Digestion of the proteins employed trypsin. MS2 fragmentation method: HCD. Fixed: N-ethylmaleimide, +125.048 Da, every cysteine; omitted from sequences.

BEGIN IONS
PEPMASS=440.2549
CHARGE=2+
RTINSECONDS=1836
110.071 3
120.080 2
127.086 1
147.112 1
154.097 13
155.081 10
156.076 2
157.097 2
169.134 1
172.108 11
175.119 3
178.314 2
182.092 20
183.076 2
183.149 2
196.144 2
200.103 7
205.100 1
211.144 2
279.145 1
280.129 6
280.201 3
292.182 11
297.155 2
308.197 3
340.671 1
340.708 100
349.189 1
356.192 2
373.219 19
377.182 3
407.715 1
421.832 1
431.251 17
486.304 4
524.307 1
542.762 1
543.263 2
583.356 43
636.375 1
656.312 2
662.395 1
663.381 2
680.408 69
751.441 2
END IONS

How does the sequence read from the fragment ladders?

Precursor m/z 440.2549 at 2+ works out to 878.495 Da neutral mass.

In the y series, reading runs from the C-terminus and begins at water plus a proton (19.018):
y1 175.119: +156.101 = R
y3 373.219: +198.100 = a gap, perhaps P + T
y4 486.304: +113.085 = L/I
y5 583.356: +97.052 = P
y6 680.408: +97.052 = P
y7 751.441: +71.033 = A
What remains between the final y ion and the whole peptide (MH+)? 128.06 = Q

The b-ion series, read from the N-terminus, with a start of 1.007 (one proton):
b2 200.103: +199.096 = a gap, perhaps A + Q
b3 297.155: +97.052 = P

What the steps support is QAPPL{198.100}R; they leave the rest open. Any L could be I.

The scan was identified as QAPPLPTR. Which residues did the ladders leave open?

198.100: PT, 198.100 by calculation
Calculated mass 878.497 Da; observed 878.495 Da.

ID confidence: 0.99
Fragment ions: 172.11 -> a2 | 175.12 -> y1 | 182.09 -> b2-H2O | 183.08 -> b2-NH3 | 183.15 -> int PL-CO | 200.10 -> b2 | 211.14 -> int PL | 279.15 -> b3-H2O | 280.13 -> b3-NH3 | 292.18 -> y5²⁺ | 297.16 -> b3 | 308.20 -> int PPL | 340.71 -> y6²⁺ | 356.19 -> y3-NH3 | 373.22 -> y3 | 377.18 -> b4-NH3 | 431.25 -> prec-H2O²⁺ | 486.30 -> y4 | 583.36 -> y5 | 662.40 -> y6-H2O | 663.38 -> y6-NH3 | 680.41 -> y6 | 751.44 -> y7